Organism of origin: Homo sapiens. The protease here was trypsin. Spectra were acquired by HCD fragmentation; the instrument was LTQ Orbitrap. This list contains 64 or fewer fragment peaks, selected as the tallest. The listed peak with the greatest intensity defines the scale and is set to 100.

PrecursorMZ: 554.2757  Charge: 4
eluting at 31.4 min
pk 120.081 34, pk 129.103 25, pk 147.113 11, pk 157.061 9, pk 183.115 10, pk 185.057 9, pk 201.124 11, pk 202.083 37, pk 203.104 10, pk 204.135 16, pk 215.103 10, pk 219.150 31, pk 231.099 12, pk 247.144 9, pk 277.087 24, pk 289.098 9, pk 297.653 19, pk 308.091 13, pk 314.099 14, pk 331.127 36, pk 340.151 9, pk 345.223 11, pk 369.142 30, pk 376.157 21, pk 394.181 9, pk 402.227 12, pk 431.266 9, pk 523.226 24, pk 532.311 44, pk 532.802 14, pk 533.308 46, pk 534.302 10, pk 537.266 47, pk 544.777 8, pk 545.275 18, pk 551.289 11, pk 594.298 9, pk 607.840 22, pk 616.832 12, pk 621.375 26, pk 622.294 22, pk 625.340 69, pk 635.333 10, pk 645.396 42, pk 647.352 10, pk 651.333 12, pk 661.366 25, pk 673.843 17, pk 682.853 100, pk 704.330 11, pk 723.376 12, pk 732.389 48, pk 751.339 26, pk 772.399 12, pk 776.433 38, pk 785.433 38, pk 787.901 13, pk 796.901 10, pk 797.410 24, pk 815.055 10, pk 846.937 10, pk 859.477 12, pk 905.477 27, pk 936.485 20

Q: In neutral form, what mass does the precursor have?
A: The value is 2213.074 Da, the product of (m/z − 1.00728) and 4.

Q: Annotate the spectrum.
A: 120.081 imm(F); 129.103 y1-H2O; 147.113 y1; 215.103 int VD; 219.150 a2; 247.144 b2; 277.087 int M(+15.99)E; 376.157 int VM(+15.99)E; 394.181 b3; 523.226 b4; 532.802 y10 2+; 533.308 y5; 594.298 a5; 616.832 y12-NH3 2+; 622.294 b5; 625.340 y12 2+; 661.366 y7; 673.843 y13-H2O 2+; 682.853 y13 2+; 704.330 b12-H2O 2+; 723.376 y14-H2O 2+; 732.389 y14 2+; 751.339 b6; 772.399 y8-NH3; 787.901 y15-H2O 2+; 796.901 y15 2+; 936.485 y9

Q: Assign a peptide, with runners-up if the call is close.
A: FVM(+15.99)EVEVDGQKFQGAGSNKK
Assignment confidence: high, 99%
Lower-ranked matches: none found
Probably mixed in: SNEMITNLGK, charge 2, m/z 553.78; its peaks: 202.083 b2; 204.135 y2; 331.127 b3; 431.266 y4; 532.311 y5; 645.396 y6; 776.433 y7; 905.477 y8